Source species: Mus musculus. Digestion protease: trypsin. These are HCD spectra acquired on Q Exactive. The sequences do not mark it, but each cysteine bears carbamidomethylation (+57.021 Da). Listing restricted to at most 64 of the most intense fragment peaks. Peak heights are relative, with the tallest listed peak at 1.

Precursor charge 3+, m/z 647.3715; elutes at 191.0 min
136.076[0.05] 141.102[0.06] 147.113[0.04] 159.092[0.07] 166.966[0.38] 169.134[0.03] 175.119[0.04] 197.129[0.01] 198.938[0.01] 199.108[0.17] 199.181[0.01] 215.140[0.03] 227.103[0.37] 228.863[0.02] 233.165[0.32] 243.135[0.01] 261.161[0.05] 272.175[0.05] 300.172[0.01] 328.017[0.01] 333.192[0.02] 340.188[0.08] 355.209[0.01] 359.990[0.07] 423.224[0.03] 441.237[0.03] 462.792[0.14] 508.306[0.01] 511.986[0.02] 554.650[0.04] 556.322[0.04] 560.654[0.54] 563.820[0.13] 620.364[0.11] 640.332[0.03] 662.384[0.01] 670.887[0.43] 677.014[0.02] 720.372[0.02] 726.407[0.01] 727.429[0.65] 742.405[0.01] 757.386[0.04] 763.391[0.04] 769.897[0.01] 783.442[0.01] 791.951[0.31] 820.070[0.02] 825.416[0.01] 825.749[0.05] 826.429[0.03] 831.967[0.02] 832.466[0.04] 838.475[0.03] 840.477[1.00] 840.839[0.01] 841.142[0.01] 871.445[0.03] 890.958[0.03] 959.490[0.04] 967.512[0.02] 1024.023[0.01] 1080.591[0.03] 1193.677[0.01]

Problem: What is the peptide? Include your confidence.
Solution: FIPEITISDVLRGPAGVR
Probability correct: 99%

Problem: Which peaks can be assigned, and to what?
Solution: 175.119 y1; 197.129 int. IT-H2O; 199.108 int. PE-CO; 215.140 int. IT; 227.103 int. PE; 233.165 a2; 243.135 int. EI; 261.161 b2; 340.188 int. IPE; 441.237 int. PEIT; 462.792 y9(2+); 556.322 y6; 560.654 y16(3+); 563.820 y11(2+); 620.364 y12(2+); 670.887 y13(2+); 727.429 y14(2+); 783.442 y15-NH3(2+); 791.951 y15(2+); 831.967 y16-NH3(2+); 840.477 y16(2+)